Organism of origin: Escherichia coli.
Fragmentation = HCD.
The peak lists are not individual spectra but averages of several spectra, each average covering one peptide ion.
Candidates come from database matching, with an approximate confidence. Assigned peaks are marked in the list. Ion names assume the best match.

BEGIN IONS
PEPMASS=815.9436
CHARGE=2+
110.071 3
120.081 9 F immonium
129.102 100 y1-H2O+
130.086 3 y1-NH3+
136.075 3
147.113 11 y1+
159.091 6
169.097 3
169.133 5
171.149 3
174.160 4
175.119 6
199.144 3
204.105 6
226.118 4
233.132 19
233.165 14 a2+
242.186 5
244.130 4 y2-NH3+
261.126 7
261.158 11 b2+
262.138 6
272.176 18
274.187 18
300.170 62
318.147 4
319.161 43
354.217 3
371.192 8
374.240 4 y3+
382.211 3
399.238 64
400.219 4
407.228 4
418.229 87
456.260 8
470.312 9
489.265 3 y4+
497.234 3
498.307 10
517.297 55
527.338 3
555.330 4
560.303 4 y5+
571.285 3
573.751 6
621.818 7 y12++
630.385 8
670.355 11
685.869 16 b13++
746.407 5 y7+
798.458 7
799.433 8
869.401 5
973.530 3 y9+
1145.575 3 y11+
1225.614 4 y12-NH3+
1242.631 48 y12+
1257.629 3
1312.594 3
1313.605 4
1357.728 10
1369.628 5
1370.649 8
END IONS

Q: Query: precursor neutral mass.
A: 1629.873 Da = 2 × (m/z − 1.00728).

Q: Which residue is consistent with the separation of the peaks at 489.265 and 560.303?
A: Observed difference: 71.038. Matching residue: alanine (A). Residue mass: 71.037.

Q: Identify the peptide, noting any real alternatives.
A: FLKPGDQVSVADLNK
Confidence: confident